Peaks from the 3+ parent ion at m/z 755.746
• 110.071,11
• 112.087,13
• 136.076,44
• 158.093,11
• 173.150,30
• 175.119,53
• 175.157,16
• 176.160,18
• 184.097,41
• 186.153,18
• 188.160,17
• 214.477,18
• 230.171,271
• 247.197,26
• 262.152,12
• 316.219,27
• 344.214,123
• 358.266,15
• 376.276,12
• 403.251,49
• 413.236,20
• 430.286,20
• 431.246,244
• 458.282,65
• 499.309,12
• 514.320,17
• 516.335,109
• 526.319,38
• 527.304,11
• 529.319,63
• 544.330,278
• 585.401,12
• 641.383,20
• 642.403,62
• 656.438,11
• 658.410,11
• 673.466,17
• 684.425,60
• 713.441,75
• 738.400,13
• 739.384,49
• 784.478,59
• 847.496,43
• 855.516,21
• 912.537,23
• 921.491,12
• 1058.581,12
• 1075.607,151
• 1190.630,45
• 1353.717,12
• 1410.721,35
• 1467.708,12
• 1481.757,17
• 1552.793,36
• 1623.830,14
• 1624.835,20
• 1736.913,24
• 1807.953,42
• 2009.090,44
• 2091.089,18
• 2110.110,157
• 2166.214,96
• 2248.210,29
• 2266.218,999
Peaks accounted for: y(1) +R 175.119, y(2) +S 262.152, y(5) +K(tmt)NN 847.496, y(10) 1410.721, y(11) +A 1481.757, y(12) +A 1552.793, y(13) +A 1623.830, y(14) +L 1736.913, y(15) +A 1807.953, b(1) +(tmt)-K(succ) 458.282, b(2) +A 529.319, b(3) +L 642.403, b(4) +A 713.441, b(5) +A 784.478, b(6) +A 855.516, b(7) +G 912.537, b(8) +Y 1075.607, b(9) +D 1190.630, y(1)-NH3 158.093, b(8)-NH3 1058.581, a(1) 430.286, R-NH3 immonium 112.087, Y immonium 136.076, intact tag 230.171, y(13) iso1 1624.835
Call: (tmt)-K(succ)ALAAAGYDVEK(tmt)NNSR
Confidence: 90%
Calculated monoisotopic mass: 2264.2167 Da | Measured neutral mass: 2264.216 Da

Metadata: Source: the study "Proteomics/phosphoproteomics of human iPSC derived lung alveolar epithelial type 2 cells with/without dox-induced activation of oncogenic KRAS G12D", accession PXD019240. Biological source: Homo sapiens. Recorded for this sample: strain: iPSC line with NKX2-1 GFP and SFTPC tdTomato reporters; material: iPSC-derived alveolar epithelial type 2 cells; genotype: doxycycline-inducible KRAS G12D in AAVS1; extract: whole proteome; tmt mix: doxycycline vs vehicle. The peptides come from proteins digested with trypsin. The mass spectrometer was Q Exactive HF-X. Charge deconvolution was applied to those fragments whose charge was readable.